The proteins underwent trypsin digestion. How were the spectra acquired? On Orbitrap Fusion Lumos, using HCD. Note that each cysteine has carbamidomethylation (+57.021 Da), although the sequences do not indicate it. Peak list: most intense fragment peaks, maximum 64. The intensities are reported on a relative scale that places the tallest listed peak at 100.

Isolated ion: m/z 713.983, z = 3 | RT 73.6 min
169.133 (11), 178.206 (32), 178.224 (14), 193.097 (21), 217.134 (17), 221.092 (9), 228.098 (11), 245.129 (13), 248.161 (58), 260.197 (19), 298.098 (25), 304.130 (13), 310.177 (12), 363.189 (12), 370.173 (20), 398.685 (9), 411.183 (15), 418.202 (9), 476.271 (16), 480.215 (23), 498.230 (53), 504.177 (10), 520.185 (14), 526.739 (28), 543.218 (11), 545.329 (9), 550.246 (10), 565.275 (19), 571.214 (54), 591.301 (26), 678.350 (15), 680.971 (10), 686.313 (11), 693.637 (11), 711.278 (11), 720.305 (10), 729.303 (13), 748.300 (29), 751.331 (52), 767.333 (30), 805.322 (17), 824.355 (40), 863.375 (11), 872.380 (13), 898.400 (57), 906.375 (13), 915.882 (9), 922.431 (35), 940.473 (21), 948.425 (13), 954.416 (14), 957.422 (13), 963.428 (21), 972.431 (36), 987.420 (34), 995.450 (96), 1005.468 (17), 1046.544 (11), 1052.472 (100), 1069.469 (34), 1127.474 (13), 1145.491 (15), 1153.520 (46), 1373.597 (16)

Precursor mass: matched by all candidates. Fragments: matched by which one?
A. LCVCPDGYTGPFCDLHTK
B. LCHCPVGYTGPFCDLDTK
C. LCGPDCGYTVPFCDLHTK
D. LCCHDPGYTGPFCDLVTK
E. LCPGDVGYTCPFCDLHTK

Select B (LCHCPVGYTGPFCDLDTK). How many b and y ions match? 1 for A, 18 for B, 2 for C, 2 for D and 3 for E.

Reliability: confident
Ions assigned: y2+ at 248.161; y3+ at 363.189; y4+ at 476.271; y5+ at 591.301; y6+ at 751.331; y7+ at 898.400; y8+ at 995.450; y8++ at 498.230; y9+ at 1052.472; y9++ at 526.739; y10+ at 1153.520; y12+ at 1373.597; b3+ at 411.183; b4+ at 571.214; b6+ at 767.333; b7+ at 824.355; b8+ at 987.420; b10+ at 1145.491; b10-H2O+ at 1127.474; a4+ at 543.218; int. GY-CO at 193.097; int. PF-CO at 217.134; int. GY at 221.092; int. PF at 245.129; int. CH at 298.098; int. CDLD at 504.177; int. PFCD at 520.185; int. PFCDLD at 748.300